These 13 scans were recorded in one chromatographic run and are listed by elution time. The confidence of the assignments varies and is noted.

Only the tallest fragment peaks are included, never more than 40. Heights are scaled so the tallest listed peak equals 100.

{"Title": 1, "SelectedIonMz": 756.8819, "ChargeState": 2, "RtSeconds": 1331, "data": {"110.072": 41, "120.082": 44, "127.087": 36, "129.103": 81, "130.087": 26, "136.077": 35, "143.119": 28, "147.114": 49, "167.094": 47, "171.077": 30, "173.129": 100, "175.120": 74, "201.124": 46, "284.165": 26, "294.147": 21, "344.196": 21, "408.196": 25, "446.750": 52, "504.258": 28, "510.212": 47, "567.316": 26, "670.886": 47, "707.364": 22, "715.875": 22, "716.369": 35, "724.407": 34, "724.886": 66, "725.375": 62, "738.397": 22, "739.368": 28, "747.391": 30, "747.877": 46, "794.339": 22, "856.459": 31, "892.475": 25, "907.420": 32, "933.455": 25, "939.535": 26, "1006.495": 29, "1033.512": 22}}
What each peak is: y1 (147.114), y2 (294.147), y3 (408.196), b3 (510.212), b5 (794.339), b6 (907.420), b7 (1006.495), y1-H2O (129.103), y1-NH3 (130.087), y3-CH4SO (344.196), prec-H2O++ (747.877), H immonium (110.072), F immonium (120.082)
Interpretation: EWH[Carbamidomethyl]HFLVVNM[Oxidation]K
Posterior probability: 55%
Alternatives: [Carbamidomethyl]-EWHHFLVVNM[Oxidation]K [10%]; something else [35%]
These differ only in where the modification sits.

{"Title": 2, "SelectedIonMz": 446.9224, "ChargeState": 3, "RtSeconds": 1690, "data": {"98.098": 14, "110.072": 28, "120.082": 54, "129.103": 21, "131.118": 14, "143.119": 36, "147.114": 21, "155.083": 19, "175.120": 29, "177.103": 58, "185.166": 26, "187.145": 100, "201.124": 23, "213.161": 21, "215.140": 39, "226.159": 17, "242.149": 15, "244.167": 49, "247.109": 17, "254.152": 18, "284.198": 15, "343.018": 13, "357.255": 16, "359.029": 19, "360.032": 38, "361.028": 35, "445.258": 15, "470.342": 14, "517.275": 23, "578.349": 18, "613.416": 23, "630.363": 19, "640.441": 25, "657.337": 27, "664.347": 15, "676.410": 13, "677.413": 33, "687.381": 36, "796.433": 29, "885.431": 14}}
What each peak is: none
Interpretation: unknown

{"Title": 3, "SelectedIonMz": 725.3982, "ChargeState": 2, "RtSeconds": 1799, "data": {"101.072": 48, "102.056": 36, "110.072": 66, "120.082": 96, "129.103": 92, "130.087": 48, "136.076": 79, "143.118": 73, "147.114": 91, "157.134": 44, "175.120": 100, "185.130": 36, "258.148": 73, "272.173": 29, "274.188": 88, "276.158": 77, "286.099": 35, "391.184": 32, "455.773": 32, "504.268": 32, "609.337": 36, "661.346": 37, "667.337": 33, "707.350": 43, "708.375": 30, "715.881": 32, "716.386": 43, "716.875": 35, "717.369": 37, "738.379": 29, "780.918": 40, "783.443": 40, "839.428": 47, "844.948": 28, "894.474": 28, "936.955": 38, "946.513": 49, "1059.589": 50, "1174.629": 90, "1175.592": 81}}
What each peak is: y1 (147.114), y2 (276.158), y3 (391.184), y4 (504.268), y5 (667.337), b7 (783.443), b8 (946.513), b9 (1059.589), b10 (1174.629), y1-H2O (129.103), y1-NH3 (130.087), y2-H2O (258.148), prec-H2O++ (716.386), prec-NH3++ (716.875), Q immonium (101.072), E immonium (102.056), Y immonium (136.076)
Interpretation: K[Methyl]VQGIGWYLDEK
Posterior probability: 35%
Alternatives: something else [65%]

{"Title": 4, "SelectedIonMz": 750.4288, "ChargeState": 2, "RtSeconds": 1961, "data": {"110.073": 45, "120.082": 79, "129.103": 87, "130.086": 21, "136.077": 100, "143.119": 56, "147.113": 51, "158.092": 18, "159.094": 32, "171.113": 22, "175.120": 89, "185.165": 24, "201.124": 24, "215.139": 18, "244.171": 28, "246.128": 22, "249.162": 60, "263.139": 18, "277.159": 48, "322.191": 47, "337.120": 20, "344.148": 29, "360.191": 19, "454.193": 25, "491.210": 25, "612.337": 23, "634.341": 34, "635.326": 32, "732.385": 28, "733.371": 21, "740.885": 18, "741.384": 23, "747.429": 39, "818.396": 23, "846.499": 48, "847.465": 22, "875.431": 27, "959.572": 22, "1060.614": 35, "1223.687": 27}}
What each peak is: y1 (147.113), y5 (634.341), y6 (747.429), y7 (846.499), y8 (959.572), y9 (1060.614), y10 (1223.687), y10++ (612.337), b2 (277.159), y1-H2O (129.103), y1-NH3 (130.086), a2 (249.162), Y immonium (136.077)
Interpretation: YLYTLVITDK[Methyl]EK
Posterior probability: 55%
Alternatives: YLYTLVITDKE[Methyl]K [20%]; YLYTLVITD[Methyl]KEK [15%]
These differ only in where the modification sits.
Protein's organism: Homo sapiens

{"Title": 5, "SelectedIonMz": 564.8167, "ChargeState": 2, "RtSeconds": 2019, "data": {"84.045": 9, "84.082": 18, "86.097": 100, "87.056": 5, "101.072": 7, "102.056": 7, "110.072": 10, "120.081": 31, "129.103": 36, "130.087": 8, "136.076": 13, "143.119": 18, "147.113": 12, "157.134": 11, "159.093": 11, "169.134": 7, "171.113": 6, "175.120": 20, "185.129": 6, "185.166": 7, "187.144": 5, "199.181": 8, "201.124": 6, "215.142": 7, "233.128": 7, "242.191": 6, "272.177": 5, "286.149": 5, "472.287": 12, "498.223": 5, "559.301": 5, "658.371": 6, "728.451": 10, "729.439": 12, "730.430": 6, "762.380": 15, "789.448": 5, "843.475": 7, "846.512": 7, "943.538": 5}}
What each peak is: none
Interpretation: no confident match

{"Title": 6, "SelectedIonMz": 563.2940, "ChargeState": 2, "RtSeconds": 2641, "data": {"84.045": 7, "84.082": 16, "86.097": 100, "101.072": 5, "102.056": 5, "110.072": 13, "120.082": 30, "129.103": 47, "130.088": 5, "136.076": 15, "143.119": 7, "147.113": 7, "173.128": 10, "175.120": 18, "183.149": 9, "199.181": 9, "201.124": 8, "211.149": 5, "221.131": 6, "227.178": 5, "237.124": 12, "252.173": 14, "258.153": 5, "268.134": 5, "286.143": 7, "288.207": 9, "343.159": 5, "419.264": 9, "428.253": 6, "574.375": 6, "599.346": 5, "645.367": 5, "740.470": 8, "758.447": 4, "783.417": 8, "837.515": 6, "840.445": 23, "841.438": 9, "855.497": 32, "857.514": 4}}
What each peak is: none
Interpretation: unassigned

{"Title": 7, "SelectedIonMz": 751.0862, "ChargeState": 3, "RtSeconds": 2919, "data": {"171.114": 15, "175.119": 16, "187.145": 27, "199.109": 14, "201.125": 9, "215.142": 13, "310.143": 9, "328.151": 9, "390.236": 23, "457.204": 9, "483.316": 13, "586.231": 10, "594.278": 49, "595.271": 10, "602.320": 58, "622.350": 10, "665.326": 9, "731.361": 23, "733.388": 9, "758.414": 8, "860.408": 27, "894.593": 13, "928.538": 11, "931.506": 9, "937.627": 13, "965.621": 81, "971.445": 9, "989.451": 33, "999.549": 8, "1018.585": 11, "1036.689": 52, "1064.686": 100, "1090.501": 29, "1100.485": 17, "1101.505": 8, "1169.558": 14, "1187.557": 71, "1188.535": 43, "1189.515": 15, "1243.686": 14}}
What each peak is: none
Interpretation: unidentified

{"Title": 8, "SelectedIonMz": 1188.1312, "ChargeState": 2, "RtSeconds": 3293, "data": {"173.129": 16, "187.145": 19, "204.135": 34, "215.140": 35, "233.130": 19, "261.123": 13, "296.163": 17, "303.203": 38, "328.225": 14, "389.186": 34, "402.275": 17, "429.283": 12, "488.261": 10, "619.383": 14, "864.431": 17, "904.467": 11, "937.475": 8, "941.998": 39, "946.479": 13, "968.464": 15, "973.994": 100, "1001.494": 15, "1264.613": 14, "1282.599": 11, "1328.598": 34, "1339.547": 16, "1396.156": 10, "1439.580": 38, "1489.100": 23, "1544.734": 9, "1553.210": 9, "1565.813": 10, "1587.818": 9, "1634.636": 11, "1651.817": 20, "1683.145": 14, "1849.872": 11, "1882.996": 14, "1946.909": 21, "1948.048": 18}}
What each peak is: y7 (864.431), y8 (1001.494), y11 (1328.598), y14 (1651.817), y17++ (973.994), b2 (215.140), b3 (328.225), y14-CH4SO (1587.818), y17-CH4SO++ (941.998), a2 (187.145), int(TPP) (296.163), int(PPTPII) (619.383)
Interpretation: TIITPPTPIIPDDHPLWM[Oxidation]SSK
Posterior probability: 85%
Alternatives: something else [15%]
Elemental formula: C109H171N25O32S
Bond coverage: 7 of 20
Protein's organism: Homo sapiens

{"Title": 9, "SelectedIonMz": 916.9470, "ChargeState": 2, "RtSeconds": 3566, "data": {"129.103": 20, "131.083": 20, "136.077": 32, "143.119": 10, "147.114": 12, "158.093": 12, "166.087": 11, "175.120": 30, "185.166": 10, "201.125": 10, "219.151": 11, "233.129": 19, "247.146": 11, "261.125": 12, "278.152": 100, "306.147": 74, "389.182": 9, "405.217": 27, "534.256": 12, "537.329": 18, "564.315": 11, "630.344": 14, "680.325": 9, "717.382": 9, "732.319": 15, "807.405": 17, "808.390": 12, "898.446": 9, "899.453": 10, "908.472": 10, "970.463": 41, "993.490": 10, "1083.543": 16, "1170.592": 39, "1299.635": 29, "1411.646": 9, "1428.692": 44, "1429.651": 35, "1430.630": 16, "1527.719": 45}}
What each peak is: y1 (175.120), y4 (564.315), y6 (807.405), y7 (970.463), y8 (1083.543), y9 (1170.592), y10 (1299.635), y11 (1428.692), y12 (1527.719), b2 (306.147), b3 (405.217), b4 (534.256), y1-NH3 (158.093), y11-NH3 (1411.646), b6-H2O (732.319), a1 (131.083), a2 (278.152), int(SI) (201.125), int(FV-CO) (219.151), int(FV) (247.146), Y immonium (136.077)
Interpretation: [Carbamidomethyl]-TFVEESIYNEFLER
Posterior probability: 55%
Alternatives: something else [45%]

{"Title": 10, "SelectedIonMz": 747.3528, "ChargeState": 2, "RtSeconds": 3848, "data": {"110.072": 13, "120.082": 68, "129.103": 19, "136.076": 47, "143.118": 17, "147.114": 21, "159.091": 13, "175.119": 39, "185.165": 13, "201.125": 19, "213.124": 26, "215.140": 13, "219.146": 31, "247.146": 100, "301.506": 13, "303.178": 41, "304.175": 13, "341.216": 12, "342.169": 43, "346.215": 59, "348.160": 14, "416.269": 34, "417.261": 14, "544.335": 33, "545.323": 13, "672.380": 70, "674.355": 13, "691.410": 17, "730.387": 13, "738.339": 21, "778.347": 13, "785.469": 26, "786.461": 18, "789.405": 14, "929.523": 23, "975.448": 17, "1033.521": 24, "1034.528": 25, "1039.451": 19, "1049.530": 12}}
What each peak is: y1 (147.114), y8 (1039.451), b2 (213.124), b3 (342.169), y1-H2O (129.103), y8-CH4SO (975.448), prec-H2O++ (738.339), W immonium (159.091)
Interpretation: [Formyl]-LAEISDVWEEM[Oxidation]K
Posterior probability: 35%
Alternatives: something else [65%]

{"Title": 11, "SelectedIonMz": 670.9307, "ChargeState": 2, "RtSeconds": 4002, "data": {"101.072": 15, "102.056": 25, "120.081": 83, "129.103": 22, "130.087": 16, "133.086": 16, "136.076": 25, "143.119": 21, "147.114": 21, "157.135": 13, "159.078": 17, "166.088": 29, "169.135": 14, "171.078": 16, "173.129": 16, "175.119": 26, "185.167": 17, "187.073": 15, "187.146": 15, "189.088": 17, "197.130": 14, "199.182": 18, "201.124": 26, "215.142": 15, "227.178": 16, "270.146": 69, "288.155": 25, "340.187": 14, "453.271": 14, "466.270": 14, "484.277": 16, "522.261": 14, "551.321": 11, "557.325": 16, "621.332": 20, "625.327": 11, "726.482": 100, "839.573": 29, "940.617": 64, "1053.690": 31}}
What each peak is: y1 (147.114), y6 (726.482), y7 (839.573), y8 (940.617), y9 (1053.690), b2 (189.088), b3 (288.155), y1-H2O (129.103), y1-NH3 (130.087), b2-H2O (171.078), b3-H2O (270.146), b5-H2O (484.277), int(TV-CO) (173.129), int(LT-CO) (187.146), int(LT-H2O) (197.130), int(II-CO) (199.182), int(TV) (201.124), int(LT) (215.142), int(II) (227.178)
Interpretation: STVLTIPE[Methyl]IIIK
Posterior probability: 85%
Alternatives: something else [15%]
Elemental formula: C63H113N13O18
Bond coverage: 6 of 11
Protein's organism: Homo sapiens

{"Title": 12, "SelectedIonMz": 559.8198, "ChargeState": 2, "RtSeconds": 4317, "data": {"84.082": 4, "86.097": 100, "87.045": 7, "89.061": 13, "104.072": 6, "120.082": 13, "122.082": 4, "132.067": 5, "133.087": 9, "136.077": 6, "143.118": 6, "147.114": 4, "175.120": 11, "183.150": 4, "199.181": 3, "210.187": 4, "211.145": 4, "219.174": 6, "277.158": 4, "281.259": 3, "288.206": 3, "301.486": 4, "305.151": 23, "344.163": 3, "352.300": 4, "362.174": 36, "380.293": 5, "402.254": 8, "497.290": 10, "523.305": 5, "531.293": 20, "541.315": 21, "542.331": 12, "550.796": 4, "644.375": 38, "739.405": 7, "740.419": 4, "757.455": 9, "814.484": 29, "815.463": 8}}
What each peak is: y1 (175.120), y2 (288.206), y3 (402.254), y4 (531.293), y5 (644.375), y6 (757.455), y7 (814.484), b2 (305.151), b3 (362.174), b3-H2O (344.163), a2 (277.158), L/I immonium (86.097), Y immonium (136.077)
Interpretation: [Formyl]-YLGLLENLR
Posterior probability: 85%
Alternatives: something else [15%]
Elemental formula: C51H83N13O15
Bond coverage: 7 of 8
Protein's organism: Homo sapiens

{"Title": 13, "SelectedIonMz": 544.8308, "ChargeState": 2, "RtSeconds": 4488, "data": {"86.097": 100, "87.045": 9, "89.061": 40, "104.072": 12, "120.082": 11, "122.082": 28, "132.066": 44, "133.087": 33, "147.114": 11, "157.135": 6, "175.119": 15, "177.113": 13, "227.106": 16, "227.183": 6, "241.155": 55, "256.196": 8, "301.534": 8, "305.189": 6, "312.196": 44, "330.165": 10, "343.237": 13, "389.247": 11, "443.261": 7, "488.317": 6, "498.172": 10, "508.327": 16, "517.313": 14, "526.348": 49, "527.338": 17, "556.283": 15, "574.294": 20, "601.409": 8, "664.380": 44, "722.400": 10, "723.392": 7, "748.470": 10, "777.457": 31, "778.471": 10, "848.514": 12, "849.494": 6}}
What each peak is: y1 (175.119), y3 (389.247), y4 (517.313), y5 (664.380), y6 (777.457), y7 (848.514), b2 (241.155), b3 (312.196), L/I immonium (86.097), F immonium (120.082)
Interpretation: [Formyl]-VLALFQLTR
Posterior probability: 85%
Alternatives: something else [15%]
Elemental formula: C51H85N13O13
Bond coverage: 6 of 8
Protein's organism: Homo sapiens

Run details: The sample analysed here came from Homo sapiens. Sample details: material: kidney biopsy, formalin-fixed paraffin-embedded; clinical group: focal segmental glomerulosclerosis (children). Digestion enzyme: trypsin. Instrument = Q Exactive HF; fragmentation = HCD.